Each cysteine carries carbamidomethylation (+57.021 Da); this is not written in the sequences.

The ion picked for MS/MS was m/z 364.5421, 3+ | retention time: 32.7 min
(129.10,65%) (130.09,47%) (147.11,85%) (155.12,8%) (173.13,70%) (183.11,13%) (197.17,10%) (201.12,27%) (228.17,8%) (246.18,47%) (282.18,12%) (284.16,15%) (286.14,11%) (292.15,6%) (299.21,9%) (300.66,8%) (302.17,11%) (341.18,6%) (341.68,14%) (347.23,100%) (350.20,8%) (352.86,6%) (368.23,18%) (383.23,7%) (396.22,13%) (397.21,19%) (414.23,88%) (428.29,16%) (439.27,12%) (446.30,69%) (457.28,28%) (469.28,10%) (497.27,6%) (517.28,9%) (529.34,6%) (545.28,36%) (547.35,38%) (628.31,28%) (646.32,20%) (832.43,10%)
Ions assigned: 147.11 [y1], 246.18 [y2], 347.23 [y3], 446.30 [y4], 547.35 [y5], 397.21 [y7²⁺], 299.21 [b3], 414.23 [b4], 545.28 [b5], 646.32 [b6], 129.10 [y1-H2O], 130.09 [y1-NH3], 228.17 [y2-H2O], 428.29 [y4-H2O], 529.34 [y5-H2O], 832.43 [y8-H2O], 282.18 [b3-NH3], 396.22 [b4-H2O], 628.31 [b6-H2O], 517.28 [a5], 173.13 [internal TV-CO], 183.11 [internal TV-H2O], 201.12 [internal TV], 284.16 [internal TVT-H2O], 286.14 [internal LGN(deam)], 302.17 [internal TVT]
ID: KLGN(deam)MTVTVK - very high
Modifications: deamidation on N4 | Elemental formula: C47H86N12O15S | Monoisotopic mass: 1090.6056 Da | Cleavages seen: 7 of 9 | From protein: Uronyl 2-sulfotransferase (UST, Q9Y2C2) | Location: 316-325 | Organism: Homo sapiens | Observed mass: 1090.604 Da | Order not shown by the fragments: K1-G3

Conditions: Sample origin: Homo sapiens. The protein sample was treated with trypsin for digestion. Fragmentation was done with HCD.